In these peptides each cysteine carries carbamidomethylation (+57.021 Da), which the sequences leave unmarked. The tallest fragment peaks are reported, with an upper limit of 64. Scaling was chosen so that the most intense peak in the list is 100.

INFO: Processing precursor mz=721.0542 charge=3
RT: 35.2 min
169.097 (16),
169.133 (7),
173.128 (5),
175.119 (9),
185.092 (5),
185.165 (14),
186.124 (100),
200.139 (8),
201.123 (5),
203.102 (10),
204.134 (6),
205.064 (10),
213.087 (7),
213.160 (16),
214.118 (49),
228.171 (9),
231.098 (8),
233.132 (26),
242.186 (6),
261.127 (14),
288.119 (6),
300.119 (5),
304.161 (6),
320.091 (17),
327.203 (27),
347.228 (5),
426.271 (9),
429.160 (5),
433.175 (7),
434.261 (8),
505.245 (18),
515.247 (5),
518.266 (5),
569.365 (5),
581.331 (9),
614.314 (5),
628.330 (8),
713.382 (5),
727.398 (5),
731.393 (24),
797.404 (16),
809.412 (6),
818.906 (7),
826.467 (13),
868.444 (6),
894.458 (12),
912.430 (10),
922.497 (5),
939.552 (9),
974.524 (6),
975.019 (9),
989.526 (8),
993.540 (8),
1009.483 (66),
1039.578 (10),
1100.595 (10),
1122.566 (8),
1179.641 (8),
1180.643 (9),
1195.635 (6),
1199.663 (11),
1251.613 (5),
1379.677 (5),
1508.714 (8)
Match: NVLVVKEQELPDSEFSTVK
Reliability: 99%
Modified residues: none
Calculated mass: 2160.1314 Da
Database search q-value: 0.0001
Taxon: Acetivibrio thermocellus
Neutral mass: 2160.141 Da
Peak annotations: int TV-CO at 173.128; int PD-CO at 185.092; int VL-CO at 185.165; a2 at 186.124; int TV at 201.123; int PD at 213.087; int VL at 213.160; b2 at 214.118; y2-H2O at 228.171; int PDS at 300.119; b3 at 327.203; y3 at 347.228; b4 at 426.271; int PDSE at 429.160; y4 at 434.261; y9++ at 505.245; int KEQE at 515.247; y5 at 581.331; y7 at 797.404; y14++ at 818.906; y15++ at 868.444; y8 at 912.430; y17++ at 974.524; y17++ isotope at 975.019; y9 at 1009.483; b9 at 1039.578; y10 at 1122.566; y11 at 1251.613; y12 at 1379.677; y13 at 1508.714

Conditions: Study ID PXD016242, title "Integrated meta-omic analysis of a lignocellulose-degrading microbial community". Enzyme: trypsin. Fragment spectra were generated by HCD and measured on Q Exactive.